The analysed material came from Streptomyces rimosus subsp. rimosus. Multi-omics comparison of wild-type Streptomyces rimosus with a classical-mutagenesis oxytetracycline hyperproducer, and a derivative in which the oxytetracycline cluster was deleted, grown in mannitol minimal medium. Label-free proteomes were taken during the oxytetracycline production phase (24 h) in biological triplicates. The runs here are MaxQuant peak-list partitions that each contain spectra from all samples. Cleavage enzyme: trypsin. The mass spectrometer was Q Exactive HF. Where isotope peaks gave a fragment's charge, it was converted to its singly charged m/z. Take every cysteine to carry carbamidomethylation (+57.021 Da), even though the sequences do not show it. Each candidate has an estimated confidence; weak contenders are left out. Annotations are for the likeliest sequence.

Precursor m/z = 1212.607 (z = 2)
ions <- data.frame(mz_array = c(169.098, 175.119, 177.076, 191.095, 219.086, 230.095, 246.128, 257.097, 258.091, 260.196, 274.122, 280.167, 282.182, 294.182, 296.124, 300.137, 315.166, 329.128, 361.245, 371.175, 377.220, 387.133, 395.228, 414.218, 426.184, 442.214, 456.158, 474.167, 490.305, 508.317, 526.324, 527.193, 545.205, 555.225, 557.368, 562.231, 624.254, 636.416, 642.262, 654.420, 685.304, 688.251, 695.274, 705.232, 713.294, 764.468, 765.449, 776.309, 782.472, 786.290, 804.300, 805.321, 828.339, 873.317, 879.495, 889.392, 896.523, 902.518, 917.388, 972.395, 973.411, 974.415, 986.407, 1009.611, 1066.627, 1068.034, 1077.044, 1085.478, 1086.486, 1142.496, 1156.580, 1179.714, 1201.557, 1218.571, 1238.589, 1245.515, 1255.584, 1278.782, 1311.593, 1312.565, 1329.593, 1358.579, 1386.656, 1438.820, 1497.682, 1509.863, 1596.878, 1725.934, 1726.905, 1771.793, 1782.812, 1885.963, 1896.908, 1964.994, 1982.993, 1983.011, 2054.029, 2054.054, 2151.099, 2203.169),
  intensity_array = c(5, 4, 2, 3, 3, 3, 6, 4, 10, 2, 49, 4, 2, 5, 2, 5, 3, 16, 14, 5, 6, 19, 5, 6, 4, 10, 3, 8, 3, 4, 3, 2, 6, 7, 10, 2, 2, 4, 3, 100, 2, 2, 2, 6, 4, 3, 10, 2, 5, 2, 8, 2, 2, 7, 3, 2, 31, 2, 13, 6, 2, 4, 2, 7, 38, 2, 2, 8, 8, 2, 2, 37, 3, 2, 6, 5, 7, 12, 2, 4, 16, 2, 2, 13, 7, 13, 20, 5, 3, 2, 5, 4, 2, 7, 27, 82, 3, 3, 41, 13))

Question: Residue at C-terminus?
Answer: Lysine, K.

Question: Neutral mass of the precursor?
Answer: That works out to 2423.199 Da: (m/z − 1.00728) × 2.

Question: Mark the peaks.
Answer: 260.196 [y2] | 361.245 [y3] | 557.368 [y5] | 654.420 [y6] | 782.472 [y7] | 896.523 [y8] | 1009.611 [y9] | 1066.627 [y10] | 1179.714 [y11] | 1278.782 [y12] | 1438.820 [y13] | 1509.863 [y14] | 1596.878 [y15] | 1725.934 [y16] | 1885.963 [y17] | 1983.011 [y18] | 2054.029 [y19] | 2151.099 [y20] | 274.122 [b2] | 371.175 [b3] | 442.214 [b4] | 828.339 [b7] | 986.407 [b9] | 1245.515 [b11] | 1358.579 [b12] | 636.416 [y6-H2O] | 764.468 [y7-H2O] | 765.449 [y7-NH3] | 879.495 [y8-NH3] | 1964.994 [y18-H2O] | 246.128 [a2] | 414.218 [a4] | 169.098 [internal PA] | 230.095 [internal CP-CO] | 258.091 [internal CP] | 294.182 [internal PPV] | 329.128 [internal CPA] | 387.133 [internal PCE] | 395.228 [internal PPVT] | 426.184 [internal CPAP] | 474.167 [internal PCES] | 508.317 [internal PPVTI] | 545.205 [internal PCESA] | 555.225 [internal PAPCE] | 705.232 [internal PCESAC]

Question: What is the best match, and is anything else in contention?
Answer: LCPAPCESACVLGINQPPVTIK
Posterior probability: 99%
Next best: none

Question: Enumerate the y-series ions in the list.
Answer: y2, y3, y5, y6, y7, y8, y9, y10, y11, y12, y13, y14, y15, y16, y17, y18, y19 and y20.

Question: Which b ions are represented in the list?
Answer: b2, b3, b4, b7, b9, b11 and b12.

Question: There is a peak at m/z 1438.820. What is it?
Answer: The peak at m/z 1438.820 is assigned to y13, which represents the last 13 residues (CVLGINQPPVTIK), charge 1+.